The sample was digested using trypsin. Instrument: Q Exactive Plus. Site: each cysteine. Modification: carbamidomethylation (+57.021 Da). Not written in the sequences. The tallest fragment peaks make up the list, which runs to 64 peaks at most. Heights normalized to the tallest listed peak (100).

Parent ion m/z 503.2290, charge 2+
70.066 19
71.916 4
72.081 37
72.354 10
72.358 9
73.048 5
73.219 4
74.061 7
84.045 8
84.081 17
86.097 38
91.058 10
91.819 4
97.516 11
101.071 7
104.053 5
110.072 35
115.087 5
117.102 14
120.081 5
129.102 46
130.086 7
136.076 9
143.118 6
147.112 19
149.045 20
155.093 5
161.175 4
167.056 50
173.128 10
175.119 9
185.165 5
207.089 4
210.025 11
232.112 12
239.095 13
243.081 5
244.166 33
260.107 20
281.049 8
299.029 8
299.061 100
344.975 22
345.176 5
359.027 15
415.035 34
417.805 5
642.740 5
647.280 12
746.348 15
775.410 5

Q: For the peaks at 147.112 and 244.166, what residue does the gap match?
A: Observed 97.054, residue mass 97.053, matched to proline (P).

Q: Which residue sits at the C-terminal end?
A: It is lysine (K).

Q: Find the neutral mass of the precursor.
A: It comes to 1004.443 Da, via (m/z − 1.00728) × 2.

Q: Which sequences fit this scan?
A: VCVAGCDPK
Confidence: 0.98

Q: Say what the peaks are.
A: 70.066 is immonium P, 72.081 is immonium V, 84.081 is immonium K-NH3, 129.102 is y(1)-H2O, 130.086 is y(1)-NH3, 147.112 is y(1), 232.112 is a(2), 244.166 is y(2), 260.107 is b(2), 647.280 is y(6), 746.348 is y(7)

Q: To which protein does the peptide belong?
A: Alpha/beta-Hydrolases superfamily protein (MAB16.20, F4K2Y3), residues 287 to 295 (shared; other genes: 4).

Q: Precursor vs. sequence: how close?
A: The computed m/z is 503.2282; the error is therefore +1.5 ppm.